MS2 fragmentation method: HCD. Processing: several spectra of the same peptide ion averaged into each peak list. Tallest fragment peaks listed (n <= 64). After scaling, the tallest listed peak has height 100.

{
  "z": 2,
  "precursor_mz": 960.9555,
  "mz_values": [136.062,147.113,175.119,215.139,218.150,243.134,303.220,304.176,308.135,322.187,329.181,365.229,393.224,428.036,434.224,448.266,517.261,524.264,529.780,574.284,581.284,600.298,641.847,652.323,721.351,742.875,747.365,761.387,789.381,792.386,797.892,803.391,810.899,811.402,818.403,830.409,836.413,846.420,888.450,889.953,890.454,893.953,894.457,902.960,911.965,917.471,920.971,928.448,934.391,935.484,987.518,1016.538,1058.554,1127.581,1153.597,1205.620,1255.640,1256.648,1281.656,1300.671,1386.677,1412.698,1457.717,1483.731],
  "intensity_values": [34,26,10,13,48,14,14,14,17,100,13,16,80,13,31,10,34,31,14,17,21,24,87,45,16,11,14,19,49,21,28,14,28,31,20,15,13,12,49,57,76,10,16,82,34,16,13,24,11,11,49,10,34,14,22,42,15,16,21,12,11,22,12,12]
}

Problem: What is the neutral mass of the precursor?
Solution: Evaluating 2 × (m/z − 1.00728) gives 1919.896 Da.

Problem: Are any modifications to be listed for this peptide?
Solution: Yes, record phosphorylation on T14.

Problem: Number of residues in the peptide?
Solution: Number of residues: 18.

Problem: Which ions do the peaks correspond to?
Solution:
y1 +K	147.113
y2 +A	218.150
y4 +SE	434.224
y8	934.391
b3 +LAH	322.187
b4 +A	393.224
b5 +M	524.264
b6 +G	581.284
b7 +A	652.323
b8 +H	789.381
b9 +V	888.450
b10 +V	987.518
b11 +A	1058.554
b11²⁺	529.780
b12 +F	1205.620
y3-H2O	329.181
y5-H3PO4	517.261
y8-H3PO4	836.413
y9-H3PO4	935.484
b3-H2O	304.176
b16-H3PO4²⁺	803.391
a4	365.229
a8	761.387
prec-H3PO4²⁺	911.965

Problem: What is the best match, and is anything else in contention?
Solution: LAHAMGAHVVAFTT[Phospho]SEAK
Confidence: highly likely, 85%
Could also be: LAHAMGAHVVAFT[Phospho]TSEAK - less likely, 10%; LAHAMGAHVVAFTTS[Phospho]EAK - less likely, 5%

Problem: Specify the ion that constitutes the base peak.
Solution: It is b3 at m/z 322.187: the first 3 residues (LAH), charge 1+.